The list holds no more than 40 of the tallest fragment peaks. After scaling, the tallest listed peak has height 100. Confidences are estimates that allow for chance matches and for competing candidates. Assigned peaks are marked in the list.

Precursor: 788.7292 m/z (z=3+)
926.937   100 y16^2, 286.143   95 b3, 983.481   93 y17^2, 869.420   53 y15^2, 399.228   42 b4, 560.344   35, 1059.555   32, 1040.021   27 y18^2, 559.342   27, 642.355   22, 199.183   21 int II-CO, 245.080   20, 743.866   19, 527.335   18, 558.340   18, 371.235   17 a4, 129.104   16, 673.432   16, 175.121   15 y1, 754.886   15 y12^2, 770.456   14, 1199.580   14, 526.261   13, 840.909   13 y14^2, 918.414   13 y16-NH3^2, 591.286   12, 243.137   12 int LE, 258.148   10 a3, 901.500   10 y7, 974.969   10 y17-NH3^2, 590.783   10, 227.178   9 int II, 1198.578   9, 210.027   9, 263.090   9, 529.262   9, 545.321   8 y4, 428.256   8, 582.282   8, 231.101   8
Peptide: GDIIIDGGN[+0.9840]SNYKDNLEQNKR (85%) / none of these (15%)
Mods: deamidation on N9 | Molecular formula: C98H158N30O38 | Precursor mass error: +12.9 ppm | Intensity explained: 62% | Bond coverage: 9 of 20 | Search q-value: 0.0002 | Organism: Leuconostoc gelidum | Precursor neutral mass: 2363.166 Da | Order not fixed by the main ion series: G1-I3, G8-N9, S10-D14, N15-E17, Q18-K20

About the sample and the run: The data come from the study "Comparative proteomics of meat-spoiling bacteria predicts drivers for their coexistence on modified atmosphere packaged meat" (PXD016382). Experimental condition: material: bacterial cells; medium: meat simulation medium; time: exponential growth phase. Digestion protease: trypsin. Instrument = Q Exactive HF-X; fragmentation = HCD.